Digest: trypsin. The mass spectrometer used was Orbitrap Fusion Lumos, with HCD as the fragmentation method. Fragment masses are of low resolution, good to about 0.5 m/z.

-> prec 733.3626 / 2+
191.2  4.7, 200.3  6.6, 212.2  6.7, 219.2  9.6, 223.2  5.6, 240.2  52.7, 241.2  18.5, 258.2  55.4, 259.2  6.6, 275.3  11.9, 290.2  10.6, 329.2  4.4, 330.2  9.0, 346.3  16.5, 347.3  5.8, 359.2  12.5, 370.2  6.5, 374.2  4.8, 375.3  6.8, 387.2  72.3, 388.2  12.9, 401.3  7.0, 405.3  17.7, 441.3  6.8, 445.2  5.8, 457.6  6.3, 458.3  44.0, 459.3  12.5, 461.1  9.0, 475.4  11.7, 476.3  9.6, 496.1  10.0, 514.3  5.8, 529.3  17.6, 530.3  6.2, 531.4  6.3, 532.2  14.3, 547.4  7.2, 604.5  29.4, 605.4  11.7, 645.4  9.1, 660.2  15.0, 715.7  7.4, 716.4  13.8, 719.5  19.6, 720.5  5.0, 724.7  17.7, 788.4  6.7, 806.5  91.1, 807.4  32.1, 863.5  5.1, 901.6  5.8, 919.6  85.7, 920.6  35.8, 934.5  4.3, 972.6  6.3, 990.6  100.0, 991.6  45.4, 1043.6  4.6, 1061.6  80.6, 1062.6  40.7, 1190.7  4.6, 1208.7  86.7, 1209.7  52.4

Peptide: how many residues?
Its length is 13 residues.

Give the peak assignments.
* 275.3 = y2 +KK
* 346.3 = y3 +A
* 475.4 = y4 +E
* 604.5 = y5 +E
* 719.5 = y6 +D
* 806.5 = y7 +S
* 919.6 = y8 +L
* 990.6 = y9 +A
* 496.1 = y9²⁺
* 1061.6 = y10 +A
* 531.4 = y10²⁺
* 1208.7 = y11 +F
* 258.2 = b2 +EQ
* 405.3 = b3 +F
* 476.3 = b4 +A
* 547.4 = b5 +A
* 329.2 = y3-NH3
* 788.4 = y7-H2O
* 901.6 = y8-H2O
* 972.6 = y9-H2O
* 1043.6 = y10-H2O
* 1190.7 = y11-H2O
* 240.2 = b2-H2O
* 387.2 = b3-H2O
* 458.3 = b4-H2O
* 529.3 = b5-H2O
* 724.7 = precursor-H2O²⁺
* 605.4 = y5+i
* 720.5 = y6+i
* 807.4 = y7+i
* 920.6 = y8+i
* 1062.6 = y10+i
* 1209.7 = y11+i

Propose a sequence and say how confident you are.
EQFAALSDEEAKK [99%]